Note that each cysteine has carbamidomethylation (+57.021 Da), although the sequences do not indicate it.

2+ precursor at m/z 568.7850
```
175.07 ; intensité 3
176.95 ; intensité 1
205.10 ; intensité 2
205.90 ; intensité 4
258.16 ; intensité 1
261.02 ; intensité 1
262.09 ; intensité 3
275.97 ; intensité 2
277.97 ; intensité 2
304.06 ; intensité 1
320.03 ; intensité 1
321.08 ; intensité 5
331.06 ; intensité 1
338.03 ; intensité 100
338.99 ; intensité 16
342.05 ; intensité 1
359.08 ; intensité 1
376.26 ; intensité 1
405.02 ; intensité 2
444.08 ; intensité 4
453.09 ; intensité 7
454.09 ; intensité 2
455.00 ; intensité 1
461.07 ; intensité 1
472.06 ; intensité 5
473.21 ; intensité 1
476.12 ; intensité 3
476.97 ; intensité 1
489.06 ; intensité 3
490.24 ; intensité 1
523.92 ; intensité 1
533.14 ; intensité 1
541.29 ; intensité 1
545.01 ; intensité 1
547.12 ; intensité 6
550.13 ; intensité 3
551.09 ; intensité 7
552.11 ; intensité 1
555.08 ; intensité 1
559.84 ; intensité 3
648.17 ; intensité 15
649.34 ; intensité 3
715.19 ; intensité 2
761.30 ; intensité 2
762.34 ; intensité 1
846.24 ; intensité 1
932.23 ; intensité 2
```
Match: FGGNLTAAEEK
ID confidence: 99%
Competing matches: none found
Theoretical neutral mass: 1135.5510 Da; Matched intensity: 24%; Bond coverage: 8 of 10; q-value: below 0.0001; Protein: Uncharacterized protein YdjY (ydjY, P76220); Location: 159-169; Order taken from the database: F1-G2, E10-K11
Peak annotations: y6 648.17; y5 547.12; b5-NH3 472.06; precursor-H2O++ 559.84; y4 476.12; b5 489.06; y6 M+1 649.34; b3 262.09; b2 205.10; y7 761.30; y2 275.97; b8-NH3 715.19; y3 405.02; y4 M+1 476.97; b5-NH3 M+1 473.21; b5 M+1 490.24

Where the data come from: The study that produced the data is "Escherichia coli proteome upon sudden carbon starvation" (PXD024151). Sample: Escherichia coli. Conditions of this sample: material: cells. Proteins were cut into peptides with trypsin. The measurements used LTQ Orbitrap Elite as the mass spectrometer and CID for fragmentation. Expect fragment mass errors of up to 0.5 m/z.